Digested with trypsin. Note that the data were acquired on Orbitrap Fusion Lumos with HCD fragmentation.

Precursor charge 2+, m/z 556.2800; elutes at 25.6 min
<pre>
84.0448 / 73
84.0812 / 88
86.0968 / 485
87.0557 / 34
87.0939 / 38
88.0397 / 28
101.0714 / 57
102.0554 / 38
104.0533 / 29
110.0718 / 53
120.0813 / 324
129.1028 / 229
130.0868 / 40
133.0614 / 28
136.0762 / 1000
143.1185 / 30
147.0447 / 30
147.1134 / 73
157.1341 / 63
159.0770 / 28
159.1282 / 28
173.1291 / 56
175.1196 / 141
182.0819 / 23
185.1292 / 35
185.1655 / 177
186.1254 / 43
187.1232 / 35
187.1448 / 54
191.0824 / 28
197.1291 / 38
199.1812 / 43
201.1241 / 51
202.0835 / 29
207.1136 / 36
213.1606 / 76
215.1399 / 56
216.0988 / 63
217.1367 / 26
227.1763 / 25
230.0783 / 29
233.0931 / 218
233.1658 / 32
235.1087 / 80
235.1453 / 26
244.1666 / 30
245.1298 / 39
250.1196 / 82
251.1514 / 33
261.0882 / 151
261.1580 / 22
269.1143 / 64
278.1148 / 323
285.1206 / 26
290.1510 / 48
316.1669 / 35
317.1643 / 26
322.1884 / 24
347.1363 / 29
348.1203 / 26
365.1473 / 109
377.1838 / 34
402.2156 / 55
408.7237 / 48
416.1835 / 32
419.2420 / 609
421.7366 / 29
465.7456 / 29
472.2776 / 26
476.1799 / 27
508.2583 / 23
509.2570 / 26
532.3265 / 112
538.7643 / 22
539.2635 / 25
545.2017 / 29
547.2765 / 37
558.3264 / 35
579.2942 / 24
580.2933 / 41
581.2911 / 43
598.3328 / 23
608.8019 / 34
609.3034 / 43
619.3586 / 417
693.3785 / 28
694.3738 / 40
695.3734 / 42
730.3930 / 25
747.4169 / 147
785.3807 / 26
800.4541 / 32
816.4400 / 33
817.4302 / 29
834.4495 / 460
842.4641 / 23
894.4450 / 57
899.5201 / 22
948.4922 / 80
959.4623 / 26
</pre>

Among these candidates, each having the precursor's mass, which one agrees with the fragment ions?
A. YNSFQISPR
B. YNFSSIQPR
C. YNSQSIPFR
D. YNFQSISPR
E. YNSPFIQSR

Choice C (YNSQSIPFR). Matched b and y ions by option: 6 for A, 4 for B, 10 for C, 4 for D and 6 for E.

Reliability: confident, 99%
Fragment assignments:
ion	m/z
immonium Q-NH3	84.04
immonium L/I	86.10
immonium N	87.06
immonium Q	101.07
immonium F	120.08
immonium Y	136.08
internal SI-CO	173.13
y1	175.12
internal SI	201.12
internal NS	202.08
internal SQ	216.10
internal PF	245.13
a2	250.12
b2-NH3	261.09
b2	278.11
y2	322.19
b3-H2O	347.14
b3-NH3	348.12
b3	365.15
y3-NH3	402.22
y7-H2O^2	408.72
y3	419.24
y8-H2O^2	465.75
b4-NH3	476.18
y4	532.33
p-H2O^2	547.28
y5	619.36
y6-NH3	730.39
y6	747.42
y7-H2O	816.44
y7-NH3	817.43
y7	834.45
y8	948.49